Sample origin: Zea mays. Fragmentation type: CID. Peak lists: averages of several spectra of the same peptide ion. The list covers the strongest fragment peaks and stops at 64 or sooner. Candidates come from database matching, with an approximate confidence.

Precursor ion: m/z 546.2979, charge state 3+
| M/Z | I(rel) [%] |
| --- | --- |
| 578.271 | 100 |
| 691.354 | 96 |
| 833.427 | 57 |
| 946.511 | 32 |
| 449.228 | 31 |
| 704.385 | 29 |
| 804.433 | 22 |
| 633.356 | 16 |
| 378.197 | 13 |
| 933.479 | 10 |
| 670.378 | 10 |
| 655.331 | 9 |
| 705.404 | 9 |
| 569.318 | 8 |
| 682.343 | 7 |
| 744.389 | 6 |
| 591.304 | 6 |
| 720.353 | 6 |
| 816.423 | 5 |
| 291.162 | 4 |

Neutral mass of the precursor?
Taking the proton mass 1.00728 off the m/z and then multiplying by 3 gives 1635.872 Da.

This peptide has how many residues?
Residues: 15.

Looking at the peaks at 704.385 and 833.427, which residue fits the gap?
Between the peaks lies a gap of 129.042, matching glutamate (E), for which the residue mass is 129.043.

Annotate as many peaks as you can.
y3 (291.16); y4 (378.20); y5 (449.23); y6 (578.27); b5 (633.36); y7 (691.35); b6 (704.39); y8 (804.43); b7 (833.43); y9 (933.48); b8 (946.51)

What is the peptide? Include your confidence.
#1 YKVELAEILEASGSK 0.99

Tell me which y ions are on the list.
y3, y4, y5, y6, y7, y8 and y9.

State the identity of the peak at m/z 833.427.
Identity of m/z 833.427: b7 - the first 7 residues (YKVELAE), charge 1+.

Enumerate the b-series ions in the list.
b5, b6, b7 and b8.